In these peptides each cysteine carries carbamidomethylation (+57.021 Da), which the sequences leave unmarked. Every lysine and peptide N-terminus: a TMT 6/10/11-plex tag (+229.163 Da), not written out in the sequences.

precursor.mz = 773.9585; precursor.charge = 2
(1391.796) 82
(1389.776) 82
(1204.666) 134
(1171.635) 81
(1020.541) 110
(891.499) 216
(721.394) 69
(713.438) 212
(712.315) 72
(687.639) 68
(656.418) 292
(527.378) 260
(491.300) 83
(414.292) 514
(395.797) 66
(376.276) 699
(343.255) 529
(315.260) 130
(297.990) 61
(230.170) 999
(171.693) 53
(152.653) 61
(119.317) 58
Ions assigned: 230.170: tag ion, 376.276: y1, 343.255: b1, 414.292: b2, 656.418: b4, 527.378: b3, 891.499: y6, 713.438: b5, 1204.666: y9, 315.260: a1, 1020.541: y7, 491.300: y2, 1171.635: b9, 721.394: y4
Candidate: LALEGLTEDK [very strong, 99%]
Modified residues: only the fixed ones; Molecular formula: C63[13C]8H121N13[15N]2O22; Calculated mass: 1545.9020 Da; Precursor error: +0.3 ppm; Share of listed intensity explained: 88%; Bonds covered: 8 of 9; Neutral mass: 1545.902 Da; Order not fixed by the main ion series: T7-E8

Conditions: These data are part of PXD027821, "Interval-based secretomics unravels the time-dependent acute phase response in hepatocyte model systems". The sample was sourced from Homo sapiens. Sample details: material: secretome (cell culture supernatant). Digested with trypsin. The mass spectrometer used for acquisition was Q Exactive.